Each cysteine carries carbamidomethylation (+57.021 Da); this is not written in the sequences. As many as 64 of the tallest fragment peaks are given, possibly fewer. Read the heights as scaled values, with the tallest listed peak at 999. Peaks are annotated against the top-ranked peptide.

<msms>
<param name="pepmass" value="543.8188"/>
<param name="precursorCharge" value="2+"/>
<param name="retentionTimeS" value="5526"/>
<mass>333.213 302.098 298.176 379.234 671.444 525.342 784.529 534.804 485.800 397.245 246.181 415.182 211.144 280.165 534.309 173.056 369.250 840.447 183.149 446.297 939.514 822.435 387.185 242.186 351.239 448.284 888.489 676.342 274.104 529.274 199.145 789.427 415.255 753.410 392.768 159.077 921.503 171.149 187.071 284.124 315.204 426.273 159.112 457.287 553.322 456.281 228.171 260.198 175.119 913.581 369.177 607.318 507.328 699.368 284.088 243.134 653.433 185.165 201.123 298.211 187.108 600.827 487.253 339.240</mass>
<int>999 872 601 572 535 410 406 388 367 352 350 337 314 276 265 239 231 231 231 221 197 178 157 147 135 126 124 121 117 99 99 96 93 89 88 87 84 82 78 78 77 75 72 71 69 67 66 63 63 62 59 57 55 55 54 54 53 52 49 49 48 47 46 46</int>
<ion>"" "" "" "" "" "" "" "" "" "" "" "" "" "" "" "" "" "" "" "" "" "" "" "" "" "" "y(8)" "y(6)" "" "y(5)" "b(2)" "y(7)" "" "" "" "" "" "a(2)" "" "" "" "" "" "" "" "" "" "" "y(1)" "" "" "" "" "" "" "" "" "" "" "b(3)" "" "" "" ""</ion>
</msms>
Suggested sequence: VVVIFPEGAR
Conf.: fairly confident, 90%
Molecular formula: C51H83N13O13 | Calculated mass: 1085.6233 Da | Explained intensity: 6% | Bonds covered: 5 of 9 | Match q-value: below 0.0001 | Source protein: Long-chain-fatty-acid CoA ligase (fadD, O67119) | Position in protein: 729-738 | Organism: Aquifex aeolicus | Measured neutral mass: 1085.623 Da | Order not shown by the fragments: P6-A9

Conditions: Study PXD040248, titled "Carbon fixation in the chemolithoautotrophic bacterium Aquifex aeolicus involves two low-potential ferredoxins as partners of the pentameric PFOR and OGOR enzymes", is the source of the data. In terms of species, the sample is from Aquifex aeolicus. Protease used: trypsin. Acquisition: HCD on Q Exactive.